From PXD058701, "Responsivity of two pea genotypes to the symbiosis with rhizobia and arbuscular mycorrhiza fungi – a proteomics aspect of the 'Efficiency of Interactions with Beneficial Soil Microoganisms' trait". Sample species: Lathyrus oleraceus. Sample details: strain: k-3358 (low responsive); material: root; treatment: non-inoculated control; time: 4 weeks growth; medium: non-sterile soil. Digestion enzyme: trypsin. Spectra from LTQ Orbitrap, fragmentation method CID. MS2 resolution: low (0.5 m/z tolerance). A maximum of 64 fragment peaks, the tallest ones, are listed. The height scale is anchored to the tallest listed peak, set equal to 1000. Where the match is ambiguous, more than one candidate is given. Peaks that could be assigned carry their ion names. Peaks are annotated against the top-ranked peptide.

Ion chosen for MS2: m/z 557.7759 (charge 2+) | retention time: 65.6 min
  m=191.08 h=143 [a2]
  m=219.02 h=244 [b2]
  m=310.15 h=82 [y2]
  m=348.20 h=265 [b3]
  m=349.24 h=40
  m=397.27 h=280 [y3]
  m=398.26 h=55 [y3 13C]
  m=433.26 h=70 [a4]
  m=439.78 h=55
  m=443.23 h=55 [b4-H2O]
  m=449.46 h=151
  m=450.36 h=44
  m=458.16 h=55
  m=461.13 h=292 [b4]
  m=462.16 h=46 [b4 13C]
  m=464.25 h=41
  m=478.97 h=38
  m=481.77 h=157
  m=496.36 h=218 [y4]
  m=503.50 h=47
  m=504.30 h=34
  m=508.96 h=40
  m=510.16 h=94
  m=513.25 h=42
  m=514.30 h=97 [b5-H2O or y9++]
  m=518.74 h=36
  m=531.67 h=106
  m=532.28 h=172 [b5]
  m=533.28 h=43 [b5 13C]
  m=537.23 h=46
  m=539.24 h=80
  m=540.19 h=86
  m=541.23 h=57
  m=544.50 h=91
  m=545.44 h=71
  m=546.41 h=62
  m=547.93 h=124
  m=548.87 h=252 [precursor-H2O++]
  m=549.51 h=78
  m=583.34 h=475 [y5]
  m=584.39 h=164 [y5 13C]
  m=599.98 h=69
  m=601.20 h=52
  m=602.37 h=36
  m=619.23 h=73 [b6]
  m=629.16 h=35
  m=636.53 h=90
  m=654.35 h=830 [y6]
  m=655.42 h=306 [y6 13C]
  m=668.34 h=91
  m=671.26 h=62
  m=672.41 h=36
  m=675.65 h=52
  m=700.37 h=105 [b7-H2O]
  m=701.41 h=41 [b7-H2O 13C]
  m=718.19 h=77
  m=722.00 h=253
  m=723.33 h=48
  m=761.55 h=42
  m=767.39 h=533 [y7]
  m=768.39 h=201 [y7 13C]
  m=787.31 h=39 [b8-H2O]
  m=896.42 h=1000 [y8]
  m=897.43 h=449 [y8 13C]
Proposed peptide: SMEIASVSYK [near certain]
Modified residues: none | Backbone bonds with an ion: 7 of 9 | Protein: Sieve element occlusion (KIW84_063245, A0A9D4W9K0) | Location: 681-690 | Precursor neutral mass: 1113.537 Da